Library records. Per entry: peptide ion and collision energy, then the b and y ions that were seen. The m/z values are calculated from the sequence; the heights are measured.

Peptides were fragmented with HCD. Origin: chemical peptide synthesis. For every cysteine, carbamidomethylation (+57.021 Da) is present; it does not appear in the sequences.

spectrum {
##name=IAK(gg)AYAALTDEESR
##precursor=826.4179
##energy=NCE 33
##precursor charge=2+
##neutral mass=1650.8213
peak_mz	abundance	assignment
175.119	0.06	y1
185.128	0.06	b2
262.151	0.15	y2
391.194	0.07	y3
427.266	0.42	b3
498.303	0.17	b4
520.236	0.27	y4
635.263	0.09	y5
661.367	0.07	b5
732.404	0.06	b6
734.357	0.07	y12^2
736.311	0.27	y6
769.876	0.03	y13^2
803.441	0.03	b7
849.395	0.33	y7
916.525	0.01	b8
920.432	0.52	y8
991.469	0.78	y9
1154.532	0.99	y10
1225.570	1.00	y11
1467.707	0.06	y12
1538.745	0.02	y13
}

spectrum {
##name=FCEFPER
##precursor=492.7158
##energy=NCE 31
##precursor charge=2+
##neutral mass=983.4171
peak_mz	abundance	assignment
175.119	0.16	y1
304.162	0.02	y2
308.106	0.22	b2
401.214	0.41	y3
419.182	0.10	y6^2
437.149	0.12	b3
548.283	0.58	y4
677.325	1.00	y5
837.356	0.49	y6
}

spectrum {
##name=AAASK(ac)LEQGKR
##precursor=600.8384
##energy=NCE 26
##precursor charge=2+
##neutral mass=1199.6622
peak_mz	abundance	assignment
143.081	0.19	b2
175.119	0.18	y1
214.119	0.13	b3
301.151	0.06	b4
360.235	0.14	y3
450.767	0.10	y7^2
471.256	0.12	b5
488.294	0.21	y4
494.283	0.54	y8^2
529.801	1.00	y9^2
565.320	0.23	y10^2
584.340	0.10	b6
617.337	0.40	y5
713.383	0.10	b7
730.421	0.51	y6
841.441	0.05	b8
900.526	0.22	y7
987.558	0.32	y8
1026.558	0.05	b10
1058.595	0.16	y9
}

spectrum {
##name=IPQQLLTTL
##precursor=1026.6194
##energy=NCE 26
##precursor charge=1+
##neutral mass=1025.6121
peak_mz	abundance	assignment
211.144	0.04	b2
339.203	0.04	b3
467.261	0.56	b4
580.345	1.00	b5
688.424	0.06	y6
693.429	0.83	b6
794.477	0.36	b7
816.483	0.07	y7
895.525	0.22	b8
913.535	0.25	y8
}

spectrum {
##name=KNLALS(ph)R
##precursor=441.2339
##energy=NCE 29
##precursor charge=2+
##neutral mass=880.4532
peak_mz	abundance	assignment
175.119	0.70	y1
243.145	1.00	b2
356.229	0.80	b3
427.266	0.30	b4
526.238	0.20	y4
753.365	0.40	y6
}

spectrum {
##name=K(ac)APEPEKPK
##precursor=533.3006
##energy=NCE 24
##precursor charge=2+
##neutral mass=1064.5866
peak_mz	abundance	assignment
242.150	0.61	b2
244.166	0.05	y2
372.261	0.02	y3
412.729	0.38	y7^2
448.248	0.01	y8^2
468.245	0.05	b4
598.356	0.15	y5
694.341	0.01	b6
727.398	0.02	y6
822.436	0.03	b7
824.451	1.00	y7
895.488	0.04	y8
}

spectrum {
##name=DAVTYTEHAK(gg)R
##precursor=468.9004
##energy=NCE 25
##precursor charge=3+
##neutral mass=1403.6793
peak_mz	abundance	assignment
175.119	0.01	y1
187.071	0.21	b2
286.140	0.05	b3
313.180	0.02	y4^2
377.701	0.01	y5^2
387.187	0.02	b4
417.257	0.01	y2
428.225	0.10	y6^2
488.294	0.04	y3
509.757	0.26	y7^2
560.281	1.00	y8^2
609.815	0.60	y9^2
625.353	0.06	y4
645.333	0.02	y10^2
754.395	0.03	y5
855.443	0.05	y6
1018.506	0.01	y7
}

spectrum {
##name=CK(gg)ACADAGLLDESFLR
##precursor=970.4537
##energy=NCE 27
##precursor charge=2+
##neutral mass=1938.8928
peak_mz	abundance	assignment
175.119	0.13	y1
288.203	0.07	y2
403.176	0.46	b2
435.271	0.06	y3
474.213	0.57	b3
522.303	0.18	y4
634.244	0.16	b4
651.346	0.33	y5
705.281	0.19	b5
766.373	0.34	y6
820.308	0.18	b6
879.457	0.49	y7
890.438	0.13	y15^2
891.345	0.14	b7
992.541	0.17	y8
1049.563	0.66	y9
1061.450	0.13	b9
1120.600	0.62	y10
1174.534	0.12	b10
1235.627	0.58	y11
1306.664	0.52	y12
1466.694	0.78	y13
1537.732	1.00	y14
}

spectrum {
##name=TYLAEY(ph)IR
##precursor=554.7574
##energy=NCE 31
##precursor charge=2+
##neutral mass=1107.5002
peak_mz	abundance	assignment
175.119	0.06	y1
265.118	0.54	b2
288.203	0.02	y2
366.160	0.01	y5^2
378.202	0.08	b3
422.702	0.03	y6^2
449.239	0.01	b4
531.233	0.12	y3
660.275	0.29	y4
731.312	0.97	y5
844.396	1.00	y6
1007.460	0.02	y7
}

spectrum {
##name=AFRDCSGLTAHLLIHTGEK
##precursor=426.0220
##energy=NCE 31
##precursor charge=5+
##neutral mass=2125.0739
peak_mz	abundance	assignment
147.113	0.55	y1
188.111	0.02	b3^2
219.113	0.10	b2
245.624	0.03	b4^2
276.155	0.07	y2
286.145	0.24	y5^2
333.177	0.43	y3
349.870	0.20	y9^3
373.549	0.14	y10^3
375.214	0.21	b3
399.229	0.03	y7^2
407.231	0.21	y11^3
434.225	1.00	y4
455.771	0.13	y8^2
490.241	0.26	b4
504.732	0.03	b9^2
524.301	0.93	y9^2
546.287	0.03	y15^3
559.819	0.21	y10^2
571.283	0.71	y5
610.343	0.46	y11^2
650.271	0.09	b5
666.885	0.04	y12^2
684.367	0.45	y6
695.396	0.08	y13^2
794.325	0.13	b7
797.452	0.64	y7
910.536	0.50	y8
1008.457	0.14	b9
1047.595	0.11	y9
}

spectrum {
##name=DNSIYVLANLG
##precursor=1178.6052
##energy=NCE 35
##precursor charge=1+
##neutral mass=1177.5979
peak_mz	abundance	assignment
230.077	0.39	b2
317.109	0.91	b3
430.193	1.00	b4
593.257	0.67	b5
692.325	0.38	b6
}